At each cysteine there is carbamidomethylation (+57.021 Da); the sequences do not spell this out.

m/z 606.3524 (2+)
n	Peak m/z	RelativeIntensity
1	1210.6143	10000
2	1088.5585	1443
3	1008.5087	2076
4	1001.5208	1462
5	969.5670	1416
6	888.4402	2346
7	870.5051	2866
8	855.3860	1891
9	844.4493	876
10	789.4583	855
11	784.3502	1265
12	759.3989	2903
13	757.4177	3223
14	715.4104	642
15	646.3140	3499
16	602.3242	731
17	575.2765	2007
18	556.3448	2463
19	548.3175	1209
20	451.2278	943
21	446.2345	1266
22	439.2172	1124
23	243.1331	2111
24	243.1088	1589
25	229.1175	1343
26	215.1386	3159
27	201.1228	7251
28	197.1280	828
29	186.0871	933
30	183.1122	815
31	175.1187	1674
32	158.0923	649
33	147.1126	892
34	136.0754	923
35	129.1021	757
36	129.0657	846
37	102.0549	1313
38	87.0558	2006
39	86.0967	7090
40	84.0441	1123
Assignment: ELVLSNPQLAK
Probability correct: 99%
Also possible: none found
Elemental formula: C54H94N14O17
Calculated mass: 1210.6921 Da
Precursor mass error: -1.6 ppm
Backbone bonds with an ion: 5 of 10
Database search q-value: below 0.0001
Taxon: Schistosoma mansoni
Peak labels:
| m/z | ion |
|---|---|
| 201.1228 | y(2)-NH3 |
| 86.0967 | imm. L/I |
| 757.4177 | y(7) |
| 215.1386 | a(2) |
| 870.5051 | y(8) |
| 556.3448 | y(5) |
| 243.1331 | b(2) |
| 87.0558 | imm. N |
| 969.5670 | y(9) |
| 102.0549 | a(1) |
| 84.0441 | imm. E-H2O |
| 147.1126 | y(1) |
| 129.1021 | y(1)-H2O |
Probable second peptide in the scan: AGNLADVMYEK (2+, m/z 605.79): b(2) 129.0657, b(3) 243.1088, y(3) 439.2172, y(6) 784.3502, y(7) 855.3860

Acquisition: The analysed material came from Schistosoma mansoni. Conditions of this sample: material: esophageal fragment of adult worm; time: adult, 45 days after mouse infection. The digestion used trypsin. The peptides were measured on Q Exactive HF.